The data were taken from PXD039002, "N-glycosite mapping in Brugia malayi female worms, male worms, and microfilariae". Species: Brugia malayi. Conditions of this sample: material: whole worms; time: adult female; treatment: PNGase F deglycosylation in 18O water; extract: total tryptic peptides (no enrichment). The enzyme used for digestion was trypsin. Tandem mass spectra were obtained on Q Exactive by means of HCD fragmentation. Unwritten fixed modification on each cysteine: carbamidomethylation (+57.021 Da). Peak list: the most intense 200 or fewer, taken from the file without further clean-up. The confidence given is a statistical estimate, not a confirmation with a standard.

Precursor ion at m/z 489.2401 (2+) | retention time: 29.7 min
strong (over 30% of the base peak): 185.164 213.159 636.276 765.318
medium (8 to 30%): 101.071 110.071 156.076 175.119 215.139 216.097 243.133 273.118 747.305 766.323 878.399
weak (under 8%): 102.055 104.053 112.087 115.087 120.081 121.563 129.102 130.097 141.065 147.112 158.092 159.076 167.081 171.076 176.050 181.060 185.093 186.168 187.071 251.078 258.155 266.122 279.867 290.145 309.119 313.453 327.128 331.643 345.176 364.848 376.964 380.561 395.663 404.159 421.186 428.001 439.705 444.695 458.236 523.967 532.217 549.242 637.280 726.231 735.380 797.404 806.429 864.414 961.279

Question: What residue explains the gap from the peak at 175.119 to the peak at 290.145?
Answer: Between the peaks lies a gap of 115.026, matching aspartate (D), for which the residue mass is 115.027.

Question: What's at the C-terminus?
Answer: Residue: arginine (R).

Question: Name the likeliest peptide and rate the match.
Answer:
* VLESQMDR	0.99

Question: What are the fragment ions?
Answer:
imm(Q) 101.071
imm(E) 102.055
imm(M) 104.053
imm(R-NH3) 112.087
y1-NH3 158.092
y1 175.119
a2 185.164
a2+i 186.168
b2 213.159
int. LE-CO 215.139
int. SQ 216.097
int. LE 243.133
y4-H2O²⁺ 266.122
y2-NH3 273.118
y2 290.145
y3-NH3 404.159
y3 421.186
y7²⁺ 439.705
y4-NH3 532.217
y4 549.242
y5 636.276
y5+i 637.280
y6-H2O 747.305
y6 765.318
y6+i 766.323
y7 878.399

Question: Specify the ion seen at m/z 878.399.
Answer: The m/z 878.399 peak is y7, meaning the last 7 residues (LESQMDR), charge 1+.

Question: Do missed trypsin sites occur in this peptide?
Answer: Zero missed sites.

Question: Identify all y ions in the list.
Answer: y1, y2, y3, y4, y5, y6 and y7.